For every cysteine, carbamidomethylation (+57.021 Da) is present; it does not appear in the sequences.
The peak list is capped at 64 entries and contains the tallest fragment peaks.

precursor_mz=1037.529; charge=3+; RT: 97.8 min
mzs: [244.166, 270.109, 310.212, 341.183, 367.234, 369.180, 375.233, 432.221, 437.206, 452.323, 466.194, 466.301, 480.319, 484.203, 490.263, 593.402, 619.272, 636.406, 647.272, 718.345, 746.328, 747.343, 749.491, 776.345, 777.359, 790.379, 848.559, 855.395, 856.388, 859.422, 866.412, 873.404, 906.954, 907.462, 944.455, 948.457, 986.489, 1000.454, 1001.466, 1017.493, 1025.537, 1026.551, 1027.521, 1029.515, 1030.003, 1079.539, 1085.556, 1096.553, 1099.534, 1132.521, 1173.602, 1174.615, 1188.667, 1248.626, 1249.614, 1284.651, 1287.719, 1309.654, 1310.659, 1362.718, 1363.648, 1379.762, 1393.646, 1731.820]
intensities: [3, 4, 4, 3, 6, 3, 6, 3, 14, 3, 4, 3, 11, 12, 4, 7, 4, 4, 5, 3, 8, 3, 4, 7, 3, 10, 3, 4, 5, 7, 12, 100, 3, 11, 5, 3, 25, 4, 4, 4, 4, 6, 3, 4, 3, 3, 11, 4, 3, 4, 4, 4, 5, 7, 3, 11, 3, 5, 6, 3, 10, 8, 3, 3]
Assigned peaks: y3 at 375.233, y4 at 490.263, y7 at 776.345, y8 at 873.404, y8^2 at 437.206, y9 at 986.489, y10 at 1085.556, y11 at 1248.626, y12 at 1363.648, y16 at 1731.820, y16^2 at 866.412, b5 at 480.319, b6 at 593.402, b8 at 749.491, b9 at 848.559, b14 at 1379.762, y8-18 at 855.395, y8-17 at 856.388, b14-17 at 1362.718, a5 at 452.323, internal PDG at 270.109, internal IPV at 310.212, internal GIPV at 367.234, internal PVIGV at 466.301, internal PDGVD at 484.203
Sequence: LGIPVIGVVDTNSNPDGVDYVIPGNDDSIR
Confidence in the match: strong, 90%
PTMs: none
Formula: C135H216N36O48
Intensity explained: 61%
Bonds covered: 13 of 29
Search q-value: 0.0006
Neutral mass: 3109.565 Da

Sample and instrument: Protease for the digest: trypsin. Measured on Q Exactive HF-X (HCD).